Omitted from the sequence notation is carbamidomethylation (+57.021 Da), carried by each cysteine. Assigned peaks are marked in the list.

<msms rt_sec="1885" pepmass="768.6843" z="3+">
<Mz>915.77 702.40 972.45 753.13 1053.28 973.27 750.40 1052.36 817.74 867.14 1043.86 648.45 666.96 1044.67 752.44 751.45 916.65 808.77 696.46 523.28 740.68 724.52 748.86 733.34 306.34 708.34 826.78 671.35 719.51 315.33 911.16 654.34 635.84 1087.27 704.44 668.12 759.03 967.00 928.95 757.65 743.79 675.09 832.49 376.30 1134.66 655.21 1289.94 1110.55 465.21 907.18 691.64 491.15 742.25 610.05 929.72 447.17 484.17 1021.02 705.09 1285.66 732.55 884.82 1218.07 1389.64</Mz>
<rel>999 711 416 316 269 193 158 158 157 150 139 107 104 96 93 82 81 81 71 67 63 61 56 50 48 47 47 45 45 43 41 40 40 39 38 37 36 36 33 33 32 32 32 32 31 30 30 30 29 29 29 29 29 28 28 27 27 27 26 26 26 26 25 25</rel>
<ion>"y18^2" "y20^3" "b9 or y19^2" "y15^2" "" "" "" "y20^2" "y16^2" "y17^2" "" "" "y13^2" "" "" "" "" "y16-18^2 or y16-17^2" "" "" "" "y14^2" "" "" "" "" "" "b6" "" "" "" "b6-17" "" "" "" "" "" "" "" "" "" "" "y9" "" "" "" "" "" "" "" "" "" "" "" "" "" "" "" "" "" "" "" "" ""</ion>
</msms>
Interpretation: SLCNPVEGDDCKPNPAFGGAAK 99%
PTMs: only the fixed ones
Chemical formula: C96H150N28O34S2
Precursor error: +0.0 ppm
Bonds covered: 8 of 21
Termini: one end was not made by the enzyme
Order not shown by the fragments: S1-L2, C3-N4, D10-P13, N14-K22

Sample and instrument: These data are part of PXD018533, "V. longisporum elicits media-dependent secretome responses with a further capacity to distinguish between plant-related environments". In terms of species, the sample is from Verticillium longisporum. The sample: strain: Vl43; material: culture supernatant (exoproteome); medium: simulated xylem medium; time: 4 days in test medium after 4 days pre-culture. The enzyme used for digestion was trypsin. The mass spectrometer used was LTQ Orbitrap Velos, with CID as the fragmentation method. MS2 resolution: low (0.5 m/z tolerance).